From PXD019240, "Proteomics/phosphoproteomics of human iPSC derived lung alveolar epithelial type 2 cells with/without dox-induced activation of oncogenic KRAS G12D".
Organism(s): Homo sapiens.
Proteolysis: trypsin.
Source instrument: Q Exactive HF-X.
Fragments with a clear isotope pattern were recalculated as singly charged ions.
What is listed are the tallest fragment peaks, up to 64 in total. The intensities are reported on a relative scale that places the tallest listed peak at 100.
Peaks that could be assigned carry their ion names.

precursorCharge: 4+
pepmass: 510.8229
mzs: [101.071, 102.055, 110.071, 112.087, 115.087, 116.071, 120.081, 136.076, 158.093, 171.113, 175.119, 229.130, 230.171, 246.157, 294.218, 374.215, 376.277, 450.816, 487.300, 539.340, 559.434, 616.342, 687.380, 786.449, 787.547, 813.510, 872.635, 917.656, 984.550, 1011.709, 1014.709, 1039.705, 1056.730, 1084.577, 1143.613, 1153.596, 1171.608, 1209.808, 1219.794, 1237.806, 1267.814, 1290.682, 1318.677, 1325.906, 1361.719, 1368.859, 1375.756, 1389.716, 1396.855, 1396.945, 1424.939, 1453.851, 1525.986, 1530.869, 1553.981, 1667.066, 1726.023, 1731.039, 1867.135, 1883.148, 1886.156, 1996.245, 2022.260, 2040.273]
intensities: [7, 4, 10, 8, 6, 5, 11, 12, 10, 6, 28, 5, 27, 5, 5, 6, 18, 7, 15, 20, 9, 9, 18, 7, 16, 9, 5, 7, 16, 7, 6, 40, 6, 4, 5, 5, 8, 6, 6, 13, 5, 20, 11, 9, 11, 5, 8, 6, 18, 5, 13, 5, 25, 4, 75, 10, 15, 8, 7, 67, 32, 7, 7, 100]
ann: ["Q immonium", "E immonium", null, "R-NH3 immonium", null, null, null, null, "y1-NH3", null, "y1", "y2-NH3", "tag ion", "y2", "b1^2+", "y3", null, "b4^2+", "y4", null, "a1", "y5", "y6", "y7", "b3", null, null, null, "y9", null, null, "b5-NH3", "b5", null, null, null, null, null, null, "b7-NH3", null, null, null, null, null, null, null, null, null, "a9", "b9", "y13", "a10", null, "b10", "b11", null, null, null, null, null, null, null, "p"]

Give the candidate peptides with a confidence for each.
#1 (tmt)-K(tmt)LSLRPTVAELQAR, near certain, 99%

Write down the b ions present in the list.
b1, b3, b4, b5, b9, b10 and b11.

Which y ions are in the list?
y1, y2, y3, y4, y5, y6, y7, y9 and y13.

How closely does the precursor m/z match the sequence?
The deviation from the calculated m/z of 510.8228 is +0.2 ppm.

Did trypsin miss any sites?
Cleavage did not occur after K1; the total is 1.